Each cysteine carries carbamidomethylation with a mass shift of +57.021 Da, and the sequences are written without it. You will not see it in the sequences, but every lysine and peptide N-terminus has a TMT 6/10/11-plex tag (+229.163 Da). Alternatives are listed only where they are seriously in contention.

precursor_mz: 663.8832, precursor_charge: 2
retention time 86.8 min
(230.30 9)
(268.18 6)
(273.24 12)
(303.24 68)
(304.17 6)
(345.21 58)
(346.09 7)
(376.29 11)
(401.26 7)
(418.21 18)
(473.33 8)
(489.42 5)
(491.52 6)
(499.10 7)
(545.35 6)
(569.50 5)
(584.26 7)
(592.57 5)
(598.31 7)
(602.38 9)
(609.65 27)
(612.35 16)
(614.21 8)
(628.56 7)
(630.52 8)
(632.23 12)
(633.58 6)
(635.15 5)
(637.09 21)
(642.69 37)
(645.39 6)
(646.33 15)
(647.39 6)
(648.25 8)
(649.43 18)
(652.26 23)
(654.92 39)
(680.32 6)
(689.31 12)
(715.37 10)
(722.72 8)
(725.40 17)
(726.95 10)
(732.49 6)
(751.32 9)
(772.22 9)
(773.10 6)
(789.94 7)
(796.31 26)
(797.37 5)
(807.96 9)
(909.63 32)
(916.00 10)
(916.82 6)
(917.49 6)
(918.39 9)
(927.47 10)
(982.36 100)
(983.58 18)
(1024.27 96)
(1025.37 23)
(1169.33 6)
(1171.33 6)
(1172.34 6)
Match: DPGILALN(+0.98)GAR
ID confidence: 99%
Other contenders: none close
Mods: deamidation on N8; Theoretical neutral mass: 1325.7506 Da; Precursor error: +0.9 ppm; Protein's organism: Homo sapiens
Interpreted peaks: 303.24 y3; 345.21 b1; 401.26 y4-NH3; 418.21 y4; 499.10 b3; 602.38 y6; 612.35 b4; 654.92 precursor-H2O++; 715.37 y7; 725.40 b5; 796.31 b6; 797.37 b6 isotope; 909.63 b7; 982.36 y10; 1024.27 b8; 1025.37 b8 isotope

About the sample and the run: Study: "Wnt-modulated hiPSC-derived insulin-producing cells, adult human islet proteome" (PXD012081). The sample was obtained from Homo sapiens. Experimental condition: run type: fraction series; material: hiPSC-derived pancreatic endocrine cells and adult pancreatic islets (mixed in TMT pool); extract: basic pH reversed-phase peptide fraction. The digest was prepared with trypsin. The instrument was Orbitrap Fusion, and the fragmentation method was CID. Fragment tolerance: 0.5 m/z.